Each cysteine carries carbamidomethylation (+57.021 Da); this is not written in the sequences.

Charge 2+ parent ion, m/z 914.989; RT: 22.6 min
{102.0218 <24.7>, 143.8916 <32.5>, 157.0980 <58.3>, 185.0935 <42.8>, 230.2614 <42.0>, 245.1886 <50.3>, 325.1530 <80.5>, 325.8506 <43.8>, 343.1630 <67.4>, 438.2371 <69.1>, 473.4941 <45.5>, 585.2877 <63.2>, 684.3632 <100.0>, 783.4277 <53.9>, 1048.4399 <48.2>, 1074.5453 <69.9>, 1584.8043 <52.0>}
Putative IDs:
#1 SPASIEVVKPM(ox)EAASAIL, probable, 90%
Elemental formula: C80H137N19O27S
Calculated mass: 1827.9652 Da
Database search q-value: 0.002
Source protein: Guanine nucleotide-binding protein-like 3 (GNL3, Q9BVP2)
Precursor neutral mass: 1827.963 Da
Specificity: one end was not made by the enzyme
Order not fixed by the main ion series: S1-P2, A3-S4, I5-E6, K9-A16
Ions assigned: 684.36 = b7 | 325.15 = b4-H2O | 438.24 = b5-H2O | 343.16 = b4 | 585.29 = b6 | 157.10 = a2 | 783.43 = b8 | 1584.80 = b16 | 245.19 = y2 | 185.09 = b2

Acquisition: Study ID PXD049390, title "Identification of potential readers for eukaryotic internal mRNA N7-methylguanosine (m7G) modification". Species sampled: Homo sapiens. Experimental condition: strain: HepG2; material: cell lysate; extract: biotinylated RNA probe streptavidin pull-down; fraction: gel band 04. The proteins underwent trypsin digestion. The spectra were recorded on Orbitrap Fusion Lumos.